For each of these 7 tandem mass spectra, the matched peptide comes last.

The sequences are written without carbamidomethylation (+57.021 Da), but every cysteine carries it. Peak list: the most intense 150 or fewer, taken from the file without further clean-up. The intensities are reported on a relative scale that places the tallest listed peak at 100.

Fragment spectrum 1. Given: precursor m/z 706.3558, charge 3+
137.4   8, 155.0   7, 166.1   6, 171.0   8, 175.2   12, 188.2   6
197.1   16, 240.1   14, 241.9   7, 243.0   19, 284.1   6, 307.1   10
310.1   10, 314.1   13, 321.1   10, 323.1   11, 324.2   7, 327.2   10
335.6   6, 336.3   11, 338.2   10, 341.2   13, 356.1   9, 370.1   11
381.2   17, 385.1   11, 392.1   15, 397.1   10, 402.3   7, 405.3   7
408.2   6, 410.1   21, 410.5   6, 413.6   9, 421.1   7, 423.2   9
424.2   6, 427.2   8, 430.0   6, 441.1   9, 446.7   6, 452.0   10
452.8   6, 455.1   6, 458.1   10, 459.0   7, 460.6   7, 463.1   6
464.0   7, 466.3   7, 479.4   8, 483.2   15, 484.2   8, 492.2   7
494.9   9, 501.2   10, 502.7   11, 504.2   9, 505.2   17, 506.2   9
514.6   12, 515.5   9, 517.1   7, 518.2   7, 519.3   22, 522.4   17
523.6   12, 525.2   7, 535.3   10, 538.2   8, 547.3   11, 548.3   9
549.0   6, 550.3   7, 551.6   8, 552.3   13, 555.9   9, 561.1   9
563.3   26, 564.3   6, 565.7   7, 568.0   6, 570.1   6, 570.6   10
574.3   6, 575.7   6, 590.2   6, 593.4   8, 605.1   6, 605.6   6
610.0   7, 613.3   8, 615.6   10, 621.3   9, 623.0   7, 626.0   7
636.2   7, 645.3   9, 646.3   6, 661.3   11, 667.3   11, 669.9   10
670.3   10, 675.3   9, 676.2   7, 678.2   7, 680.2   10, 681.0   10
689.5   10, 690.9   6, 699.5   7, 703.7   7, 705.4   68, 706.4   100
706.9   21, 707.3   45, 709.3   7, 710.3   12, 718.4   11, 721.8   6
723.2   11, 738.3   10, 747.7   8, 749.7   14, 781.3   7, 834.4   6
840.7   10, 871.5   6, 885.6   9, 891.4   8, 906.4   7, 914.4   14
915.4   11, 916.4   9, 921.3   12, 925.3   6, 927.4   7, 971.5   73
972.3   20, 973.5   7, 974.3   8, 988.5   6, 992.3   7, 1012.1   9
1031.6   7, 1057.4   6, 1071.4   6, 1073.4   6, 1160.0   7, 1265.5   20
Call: ELIEQPAAFFGGFFSGMLR, probability 99%
Molecular formula: C100H145N23O26S
Monoisotopic mass: 2116.0452 Da
Cleavages seen: 8 of 18
Neutral mass: 2116.046 Da
Interpreted peaks: y1 at 175.2, b2 at 243.0, b3-H2O at 338.2, y5 at 563.3, y5+i at 564.3, b5 at 613.3, y6 or b6 at 710.3, b7 at 781.3, b8-H2O at 834.4, y8 at 914.4, y9 at 971.5, y9+i at 972.3, y11 at 1265.5

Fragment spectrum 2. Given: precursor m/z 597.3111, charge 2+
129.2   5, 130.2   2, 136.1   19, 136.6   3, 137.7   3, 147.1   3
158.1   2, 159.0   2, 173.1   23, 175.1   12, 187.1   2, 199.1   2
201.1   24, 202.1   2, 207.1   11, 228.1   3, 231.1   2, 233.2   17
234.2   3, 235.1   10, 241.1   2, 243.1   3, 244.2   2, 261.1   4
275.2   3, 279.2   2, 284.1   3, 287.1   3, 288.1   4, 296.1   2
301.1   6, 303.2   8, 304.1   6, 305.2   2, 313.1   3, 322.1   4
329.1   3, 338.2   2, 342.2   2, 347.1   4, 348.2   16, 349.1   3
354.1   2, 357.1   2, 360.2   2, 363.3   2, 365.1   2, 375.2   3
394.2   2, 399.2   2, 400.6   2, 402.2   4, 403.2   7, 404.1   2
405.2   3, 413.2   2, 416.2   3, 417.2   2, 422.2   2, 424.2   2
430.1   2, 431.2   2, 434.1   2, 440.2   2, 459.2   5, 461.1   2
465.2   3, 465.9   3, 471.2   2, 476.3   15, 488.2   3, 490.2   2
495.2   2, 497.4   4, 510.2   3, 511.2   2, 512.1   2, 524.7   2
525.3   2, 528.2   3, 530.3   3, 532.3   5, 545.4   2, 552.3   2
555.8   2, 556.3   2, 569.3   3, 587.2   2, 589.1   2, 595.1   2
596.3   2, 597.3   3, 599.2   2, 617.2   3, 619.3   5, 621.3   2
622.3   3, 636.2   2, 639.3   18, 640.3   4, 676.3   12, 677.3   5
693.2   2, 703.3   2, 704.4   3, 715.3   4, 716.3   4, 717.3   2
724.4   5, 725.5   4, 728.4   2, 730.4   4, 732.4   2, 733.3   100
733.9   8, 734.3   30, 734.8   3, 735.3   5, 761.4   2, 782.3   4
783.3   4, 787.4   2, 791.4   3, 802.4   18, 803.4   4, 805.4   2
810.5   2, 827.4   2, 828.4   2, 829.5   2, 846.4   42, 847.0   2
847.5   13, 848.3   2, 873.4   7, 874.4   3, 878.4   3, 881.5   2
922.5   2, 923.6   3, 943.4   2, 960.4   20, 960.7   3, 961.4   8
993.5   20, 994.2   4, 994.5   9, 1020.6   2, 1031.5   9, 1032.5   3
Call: SLFLGGSEVER, probability 99%
Molecular formula: C52H84N14O18
Monoisotopic mass: 1192.6088 Da
Cleavages seen: 8 of 10
Neutral mass: 1192.608 Da
Interpreted peaks: y1-NH3 at 158.1, a2 at 173.1, y1 at 175.1, b2 at 201.1, b3 at 348.2, y3 at 403.2, y3+i at 404.1, y4 at 532.3, y5 at 619.3, y6 at 676.3, y6+i at 677.3, y7-H2O at 715.3, y7 at 733.3, b8 at 791.4, y8 at 846.4, y9 at 993.5

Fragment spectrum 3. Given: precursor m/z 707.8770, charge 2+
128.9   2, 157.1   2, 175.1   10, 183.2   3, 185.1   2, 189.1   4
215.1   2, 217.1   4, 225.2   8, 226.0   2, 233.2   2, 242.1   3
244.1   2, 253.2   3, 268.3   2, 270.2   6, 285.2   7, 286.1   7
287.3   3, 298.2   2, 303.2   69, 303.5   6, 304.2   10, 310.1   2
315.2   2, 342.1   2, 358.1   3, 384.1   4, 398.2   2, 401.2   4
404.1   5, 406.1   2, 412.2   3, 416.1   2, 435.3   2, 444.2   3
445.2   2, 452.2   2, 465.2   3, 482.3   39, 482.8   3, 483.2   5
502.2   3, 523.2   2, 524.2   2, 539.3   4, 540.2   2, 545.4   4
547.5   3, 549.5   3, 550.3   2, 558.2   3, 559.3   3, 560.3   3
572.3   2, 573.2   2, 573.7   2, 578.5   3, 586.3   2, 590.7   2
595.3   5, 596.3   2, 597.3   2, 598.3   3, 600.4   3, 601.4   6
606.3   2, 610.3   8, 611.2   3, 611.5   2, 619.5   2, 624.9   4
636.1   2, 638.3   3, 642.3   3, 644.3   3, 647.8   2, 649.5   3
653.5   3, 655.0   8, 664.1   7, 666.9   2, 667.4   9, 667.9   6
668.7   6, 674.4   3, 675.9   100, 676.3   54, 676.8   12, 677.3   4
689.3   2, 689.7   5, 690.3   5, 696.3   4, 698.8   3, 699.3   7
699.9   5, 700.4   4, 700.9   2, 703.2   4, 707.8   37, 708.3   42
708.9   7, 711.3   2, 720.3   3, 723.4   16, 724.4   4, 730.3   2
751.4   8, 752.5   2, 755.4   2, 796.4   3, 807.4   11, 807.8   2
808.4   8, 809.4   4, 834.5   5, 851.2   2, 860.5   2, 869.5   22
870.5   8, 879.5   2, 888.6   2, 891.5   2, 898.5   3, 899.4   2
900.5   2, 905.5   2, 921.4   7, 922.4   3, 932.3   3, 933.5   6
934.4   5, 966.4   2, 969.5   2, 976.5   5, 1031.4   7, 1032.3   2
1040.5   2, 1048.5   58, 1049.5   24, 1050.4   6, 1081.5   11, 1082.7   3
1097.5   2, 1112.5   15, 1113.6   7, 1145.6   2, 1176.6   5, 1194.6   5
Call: RLPDGVIM(ox)VDQR, probability 99%
Molecular formula: C59H103N19O19S
Monoisotopic mass: 1413.7398 Da
Cleavages seen: 9 of 11
Neutral mass: 1413.739 Da
Interpreted peaks: y1 at 175.1, b2-NH3 at 253.2, b2 at 270.2, y2-NH3 at 286.1, y2 at 303.2, y3-NH3 at 401.2, b4-NH3 at 465.2, b4 at 482.3, b5 at 539.3, b5+i at 540.2, b6 at 638.3, a7 at 723.4, b7 at 751.4, b7+i at 752.5, b8 at 898.5, y8 at 933.5, y9 at 1048.5, y9+i at 1049.5, b10 at 1112.5, b10+i at 1113.6

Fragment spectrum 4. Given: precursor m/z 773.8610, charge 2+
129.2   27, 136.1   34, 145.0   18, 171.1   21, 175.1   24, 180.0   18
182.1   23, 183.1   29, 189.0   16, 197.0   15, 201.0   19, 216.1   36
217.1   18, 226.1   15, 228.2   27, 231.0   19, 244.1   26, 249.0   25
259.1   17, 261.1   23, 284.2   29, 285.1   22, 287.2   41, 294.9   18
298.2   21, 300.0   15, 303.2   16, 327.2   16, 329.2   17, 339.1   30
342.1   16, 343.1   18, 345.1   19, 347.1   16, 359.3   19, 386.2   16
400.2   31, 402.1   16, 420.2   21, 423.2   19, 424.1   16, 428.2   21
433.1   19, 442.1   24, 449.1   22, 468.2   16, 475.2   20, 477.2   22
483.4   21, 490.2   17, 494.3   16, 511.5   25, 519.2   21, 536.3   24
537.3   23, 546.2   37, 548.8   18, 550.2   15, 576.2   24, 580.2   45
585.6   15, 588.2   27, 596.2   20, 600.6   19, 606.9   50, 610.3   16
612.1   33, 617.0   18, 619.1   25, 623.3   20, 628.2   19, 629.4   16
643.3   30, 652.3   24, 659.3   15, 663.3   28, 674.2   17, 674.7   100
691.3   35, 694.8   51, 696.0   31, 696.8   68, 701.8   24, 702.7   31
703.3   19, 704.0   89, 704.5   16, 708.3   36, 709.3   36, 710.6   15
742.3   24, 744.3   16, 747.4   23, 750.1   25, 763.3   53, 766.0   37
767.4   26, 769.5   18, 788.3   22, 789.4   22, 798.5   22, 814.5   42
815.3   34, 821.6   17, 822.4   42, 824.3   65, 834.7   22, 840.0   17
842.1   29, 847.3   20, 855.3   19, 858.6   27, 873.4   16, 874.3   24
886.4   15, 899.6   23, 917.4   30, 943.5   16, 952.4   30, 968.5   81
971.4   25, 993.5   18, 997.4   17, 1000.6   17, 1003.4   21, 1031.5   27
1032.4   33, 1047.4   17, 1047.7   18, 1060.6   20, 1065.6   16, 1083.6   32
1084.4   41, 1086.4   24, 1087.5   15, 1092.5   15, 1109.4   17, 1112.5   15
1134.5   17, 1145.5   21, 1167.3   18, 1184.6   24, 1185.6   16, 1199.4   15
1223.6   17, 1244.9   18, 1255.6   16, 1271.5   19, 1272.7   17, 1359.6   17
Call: TSSSTDFLQNYQR, probability 90%
Molecular formula: C65H99N19O25
Monoisotopic mass: 1545.7059 Da
Cleavages seen: 9 of 12
Neutral mass: 1545.707 Da
Interpreted peaks: imm Y at 136.1, b2-H2O at 171.1, y1 at 175.1, b2 at 189.0, y2 at 303.2, b4-H2O at 345.1, y4 at 580.2, y5 at 708.3, y7 at 968.5, y8 at 1083.6, y9 at 1184.6, y9+i at 1185.6, y10 at 1271.5, y10+i at 1272.7

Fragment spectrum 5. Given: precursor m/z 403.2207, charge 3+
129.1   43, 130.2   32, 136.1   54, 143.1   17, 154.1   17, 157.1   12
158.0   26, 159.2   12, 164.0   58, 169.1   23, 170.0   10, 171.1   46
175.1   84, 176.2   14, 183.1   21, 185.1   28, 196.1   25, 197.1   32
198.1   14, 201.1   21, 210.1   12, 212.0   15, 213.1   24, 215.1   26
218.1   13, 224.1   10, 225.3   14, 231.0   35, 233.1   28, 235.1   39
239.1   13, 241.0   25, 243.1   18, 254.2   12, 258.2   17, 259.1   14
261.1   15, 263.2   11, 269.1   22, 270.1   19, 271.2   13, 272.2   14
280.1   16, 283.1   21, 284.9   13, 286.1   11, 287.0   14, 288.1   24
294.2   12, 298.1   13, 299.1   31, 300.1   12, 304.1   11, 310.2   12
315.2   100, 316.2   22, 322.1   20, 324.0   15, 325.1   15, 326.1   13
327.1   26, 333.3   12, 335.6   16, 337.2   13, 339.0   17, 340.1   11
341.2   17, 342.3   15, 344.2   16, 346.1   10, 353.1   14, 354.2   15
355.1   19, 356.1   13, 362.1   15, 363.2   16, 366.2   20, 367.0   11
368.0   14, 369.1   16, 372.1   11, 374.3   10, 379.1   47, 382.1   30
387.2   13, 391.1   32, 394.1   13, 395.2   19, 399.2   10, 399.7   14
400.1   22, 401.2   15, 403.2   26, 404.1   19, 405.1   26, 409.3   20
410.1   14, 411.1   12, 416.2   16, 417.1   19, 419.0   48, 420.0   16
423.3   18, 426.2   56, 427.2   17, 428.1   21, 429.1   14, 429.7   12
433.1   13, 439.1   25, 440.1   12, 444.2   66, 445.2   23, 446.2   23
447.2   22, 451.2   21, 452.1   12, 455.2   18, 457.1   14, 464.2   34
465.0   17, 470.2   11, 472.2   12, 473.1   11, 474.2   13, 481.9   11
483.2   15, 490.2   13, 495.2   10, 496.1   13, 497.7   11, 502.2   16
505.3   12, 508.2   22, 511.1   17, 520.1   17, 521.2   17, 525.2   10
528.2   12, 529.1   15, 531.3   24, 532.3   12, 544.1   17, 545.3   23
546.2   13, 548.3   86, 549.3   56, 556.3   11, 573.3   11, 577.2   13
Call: QWLKSGVFDK, probability 95%
Molecular formula: C57H86N14O15
Monoisotopic mass: 1206.6397 Da
Cleavages seen: 3 of 9
Neutral mass: 1206.640 Da
Interpreted peaks: y1-H2O at 129.1, b2 at 315.2, y4 at 508.2, b4 at 556.3

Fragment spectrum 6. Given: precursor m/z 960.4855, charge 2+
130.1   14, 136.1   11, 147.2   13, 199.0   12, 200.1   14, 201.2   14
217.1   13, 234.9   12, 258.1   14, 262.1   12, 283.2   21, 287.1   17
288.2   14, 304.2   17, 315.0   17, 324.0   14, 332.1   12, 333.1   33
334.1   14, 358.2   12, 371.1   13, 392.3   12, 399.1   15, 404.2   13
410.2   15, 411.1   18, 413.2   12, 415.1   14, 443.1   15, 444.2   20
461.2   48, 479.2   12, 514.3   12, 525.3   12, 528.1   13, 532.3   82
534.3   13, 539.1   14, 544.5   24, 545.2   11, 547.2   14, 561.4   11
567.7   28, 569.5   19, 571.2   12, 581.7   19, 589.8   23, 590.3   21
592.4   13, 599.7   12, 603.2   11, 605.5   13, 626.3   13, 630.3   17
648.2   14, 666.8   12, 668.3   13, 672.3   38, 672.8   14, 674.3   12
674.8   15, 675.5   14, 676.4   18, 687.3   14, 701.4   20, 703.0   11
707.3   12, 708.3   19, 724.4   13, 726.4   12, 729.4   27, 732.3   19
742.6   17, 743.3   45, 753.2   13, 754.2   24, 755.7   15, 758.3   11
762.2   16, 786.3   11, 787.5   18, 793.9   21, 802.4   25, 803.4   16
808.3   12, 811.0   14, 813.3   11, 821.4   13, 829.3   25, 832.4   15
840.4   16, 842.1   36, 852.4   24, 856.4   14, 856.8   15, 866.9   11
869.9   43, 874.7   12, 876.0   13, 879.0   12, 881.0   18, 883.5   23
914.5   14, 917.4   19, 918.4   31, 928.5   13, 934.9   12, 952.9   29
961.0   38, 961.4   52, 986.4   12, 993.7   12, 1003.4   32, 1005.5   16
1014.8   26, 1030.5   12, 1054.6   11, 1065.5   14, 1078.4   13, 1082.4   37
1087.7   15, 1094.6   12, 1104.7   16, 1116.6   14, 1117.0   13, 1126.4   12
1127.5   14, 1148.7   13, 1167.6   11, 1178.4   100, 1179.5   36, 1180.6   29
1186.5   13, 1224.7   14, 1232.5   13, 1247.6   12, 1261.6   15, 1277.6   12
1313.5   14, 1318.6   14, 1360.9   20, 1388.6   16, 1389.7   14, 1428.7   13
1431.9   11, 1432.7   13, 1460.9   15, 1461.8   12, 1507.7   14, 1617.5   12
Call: FREQIQDFNPIAQGEK, probability 99%
Molecular formula: C85H130N24O27
Monoisotopic mass: 1918.9537 Da
Cleavages seen: 10 of 15
Neutral mass: 1918.956 Da
Interpreted peaks: y1-NH3 at 130.1, y1 at 147.2, y2-H2O at 258.1, b2-NH3 at 287.1, b2 at 304.2, y3 at 333.1, b3-H2O at 415.1, y4-NH3 at 444.2, y4 at 461.2, y5-H2O at 514.3, y5 at 532.3, b5 at 674.3, y7-H2O at 724.4, b6 at 802.4, b6+i at 803.4, y8 at 856.4, b7 at 917.4, y9 at 1003.4, b9 at 1178.4, b9+i at 1179.5, b11 at 1388.6, b11+i at 1389.7

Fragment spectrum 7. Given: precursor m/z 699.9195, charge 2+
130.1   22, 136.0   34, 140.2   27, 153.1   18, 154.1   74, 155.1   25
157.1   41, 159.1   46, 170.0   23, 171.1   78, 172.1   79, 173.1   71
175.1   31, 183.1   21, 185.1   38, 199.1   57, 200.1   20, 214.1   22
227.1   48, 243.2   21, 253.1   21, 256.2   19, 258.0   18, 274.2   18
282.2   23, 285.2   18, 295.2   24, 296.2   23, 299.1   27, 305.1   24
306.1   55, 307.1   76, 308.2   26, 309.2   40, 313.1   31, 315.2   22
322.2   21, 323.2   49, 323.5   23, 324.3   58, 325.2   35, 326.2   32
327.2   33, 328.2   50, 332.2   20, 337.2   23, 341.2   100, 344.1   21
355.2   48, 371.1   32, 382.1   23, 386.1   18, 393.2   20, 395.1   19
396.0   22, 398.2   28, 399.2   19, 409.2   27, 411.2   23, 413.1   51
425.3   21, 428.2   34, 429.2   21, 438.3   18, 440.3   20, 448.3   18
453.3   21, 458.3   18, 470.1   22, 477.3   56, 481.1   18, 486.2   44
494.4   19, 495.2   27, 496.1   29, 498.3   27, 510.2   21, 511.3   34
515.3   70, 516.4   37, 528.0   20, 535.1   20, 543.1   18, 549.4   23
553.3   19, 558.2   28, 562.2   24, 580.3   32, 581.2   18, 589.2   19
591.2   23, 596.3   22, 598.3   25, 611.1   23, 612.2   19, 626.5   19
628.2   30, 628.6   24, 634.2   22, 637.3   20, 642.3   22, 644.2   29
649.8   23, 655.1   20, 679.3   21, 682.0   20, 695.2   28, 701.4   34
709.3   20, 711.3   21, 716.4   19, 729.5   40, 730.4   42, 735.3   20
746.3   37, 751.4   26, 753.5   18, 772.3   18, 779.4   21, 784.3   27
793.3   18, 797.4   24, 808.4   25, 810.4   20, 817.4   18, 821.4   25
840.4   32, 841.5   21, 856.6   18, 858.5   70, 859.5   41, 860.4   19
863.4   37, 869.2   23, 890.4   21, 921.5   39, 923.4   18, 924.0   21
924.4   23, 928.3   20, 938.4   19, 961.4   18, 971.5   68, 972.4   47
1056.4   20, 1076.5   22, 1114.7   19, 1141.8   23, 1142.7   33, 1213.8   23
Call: SVAGLLETIGLIGR, probability 98%
Molecular formula: C62H111N17O19
Monoisotopic mass: 1397.8242 Da
Cleavages seen: 9 of 13
Neutral mass: 1397.824 Da
Interpreted peaks: y1-H2O at 157.1, a2 at 159.1, y1 at 175.1, y2-H2O at 214.1, b3 at 258.0, b4 at 315.2, y3-H2O at 327.2, b5 at 428.2, y4-H2O at 440.3, y4 at 458.3, y9²⁺ at 486.2, y5 at 515.3, y6 at 628.2, y7 at 729.5, b8-H2O at 753.5, y8 at 858.5, y8+i at 859.5, y9 at 971.5, y9+i at 972.4, y11 at 1141.8

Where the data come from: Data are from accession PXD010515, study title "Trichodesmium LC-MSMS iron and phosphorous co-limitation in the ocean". Material from Trichodesmium erythraeum IMS101 was analysed. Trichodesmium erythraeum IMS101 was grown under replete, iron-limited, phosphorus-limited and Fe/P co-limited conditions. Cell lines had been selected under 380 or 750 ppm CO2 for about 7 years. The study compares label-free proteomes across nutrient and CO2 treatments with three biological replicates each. Experimental condition: strain: IMS101. Digested with trypsin. Measured on Orbitrap Fusion. Fragment masses are of low resolution, good to about 0.5 m/z.